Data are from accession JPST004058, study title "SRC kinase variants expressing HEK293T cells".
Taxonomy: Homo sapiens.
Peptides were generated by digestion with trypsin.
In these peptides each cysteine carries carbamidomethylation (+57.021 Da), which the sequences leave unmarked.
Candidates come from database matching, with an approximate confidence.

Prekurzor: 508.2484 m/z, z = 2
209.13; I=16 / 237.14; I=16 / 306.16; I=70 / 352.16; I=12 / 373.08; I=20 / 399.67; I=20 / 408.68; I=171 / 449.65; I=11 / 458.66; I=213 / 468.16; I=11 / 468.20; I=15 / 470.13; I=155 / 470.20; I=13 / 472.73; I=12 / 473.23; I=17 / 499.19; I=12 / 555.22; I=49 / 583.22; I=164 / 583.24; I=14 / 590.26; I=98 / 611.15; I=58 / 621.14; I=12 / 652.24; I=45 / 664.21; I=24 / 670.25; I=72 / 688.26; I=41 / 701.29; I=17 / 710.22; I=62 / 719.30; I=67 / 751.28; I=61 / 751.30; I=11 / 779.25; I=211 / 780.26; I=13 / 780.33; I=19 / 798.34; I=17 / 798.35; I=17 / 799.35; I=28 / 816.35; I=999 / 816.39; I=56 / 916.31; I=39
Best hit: AKPEY[+79.9663]ISK
Posterior probability: 0.99
Chemical formula: C43H71N10O16P
Precursor mass error: +3.5 ppm
Share of listed intensity explained: 62%
Bonds covered: 4 of 7
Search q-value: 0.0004
Species: Homo sapiens
Identified fragments:
209.13; I=16 ? / 237.14; I=16 ? / 306.16; I=70 ? / 352.16; I=12 ? / 373.08; I=20 int. EY[+79.9663] / 399.67; I=20 y6-H2O²⁺ / 408.68; I=171 y6²⁺ / 449.65; I=11 ? / 458.66; I=213 ? / 468.16; I=11 ? / 468.20; I=15 ? / 470.13; I=155 int. PEY[+79.9663] / 470.20; I=13 ? / 472.73; I=12 y7²⁺ / 473.23; I=17 ? / 499.19; I=12 ? / 555.22; I=49 ? / 583.22; I=164 int. PEY[+79.9663]I / 583.24; I=14 ? / 590.26; I=98 y4 / 611.15; I=58 ? / 621.14; I=12 ? / 652.24; I=45 b5-NH3 / 664.21; I=24 ? / 670.25; I=72 int. PEY[+79.9663]IS / 688.26; I=41 ? / 701.29; I=17 y5-H2O / 710.22; I=62 ? / 719.30; I=67 y5 / 751.28; I=61 ? / 751.30; I=11 ? / 779.25; I=211 ? / 780.26; I=13 ? / 780.33; I=19 ? / 798.34; I=17 y6-H2O / 798.35; I=17 ? / 799.35; I=28 ? / 816.35; I=999 y6 / 816.39; I=56 ? / 916.31; I=39 ?